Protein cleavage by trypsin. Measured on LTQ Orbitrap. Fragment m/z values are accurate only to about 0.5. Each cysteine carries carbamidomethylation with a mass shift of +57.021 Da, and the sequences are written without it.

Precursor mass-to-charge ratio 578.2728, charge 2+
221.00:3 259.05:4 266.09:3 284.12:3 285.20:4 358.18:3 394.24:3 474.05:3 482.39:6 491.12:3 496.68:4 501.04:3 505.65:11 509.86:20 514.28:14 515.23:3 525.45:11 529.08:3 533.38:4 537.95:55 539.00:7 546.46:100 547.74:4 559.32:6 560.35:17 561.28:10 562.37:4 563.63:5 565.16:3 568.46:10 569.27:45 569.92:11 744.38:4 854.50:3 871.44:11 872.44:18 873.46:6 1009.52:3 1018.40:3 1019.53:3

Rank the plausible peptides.
- HM(ox)CSVLQHK - 0.99

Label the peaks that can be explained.
284.12 y2 +HK, 525.45 y4 +LQ, 871.44 y7 +CSV, 509.86 y8++ +M(ox), 285.20 b2 +HM(ox), 744.38 b6, 872.44 b7 +Q, 1009.52 b8 +H, 394.24 y3-H2O, 514.28 b4-H2O, 569.27 precursor-H2O++, 873.46 b7 iso1

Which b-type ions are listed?
b2, b6, b7 and b8.

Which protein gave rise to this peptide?
Leucine-rich repeat flightless-interacting protein 2 (Lrrfip2, Q91WK0), residues 192 to 200.